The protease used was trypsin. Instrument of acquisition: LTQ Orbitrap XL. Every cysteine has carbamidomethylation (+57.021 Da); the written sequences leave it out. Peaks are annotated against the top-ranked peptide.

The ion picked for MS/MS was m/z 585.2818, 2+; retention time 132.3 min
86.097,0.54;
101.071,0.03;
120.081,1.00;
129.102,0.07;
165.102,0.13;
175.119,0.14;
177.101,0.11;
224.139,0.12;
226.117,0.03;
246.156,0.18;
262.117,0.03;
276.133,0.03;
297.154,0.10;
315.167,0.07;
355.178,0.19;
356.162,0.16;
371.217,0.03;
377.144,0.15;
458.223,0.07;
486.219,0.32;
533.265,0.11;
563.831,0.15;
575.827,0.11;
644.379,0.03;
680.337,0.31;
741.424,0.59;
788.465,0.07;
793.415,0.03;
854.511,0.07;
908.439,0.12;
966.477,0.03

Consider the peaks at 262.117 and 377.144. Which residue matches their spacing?
The gap equals 115.027 and corresponds to aspartate (D), which has a residue mass of 115.027.

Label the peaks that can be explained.
175.119 (y1) | 246.156 (y2) | 533.265 (y5) | 680.337 (y6) | 793.415 (y7) | 908.439 (y8) | 262.117 (b2) | 377.144 (b3) | 86.097 (immonium L/I) | 120.081 (immonium F)

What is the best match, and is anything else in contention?
- FNDLFESAAR | 0.99

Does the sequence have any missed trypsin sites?
Missed cleavages: none.

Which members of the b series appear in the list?
b2 and b3.

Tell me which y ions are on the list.
y1, y2, y5, y6, y7 and y8.

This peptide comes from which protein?
Small heat shock protein IbpA (ibpA, Q88LF1), residues 22 to 31.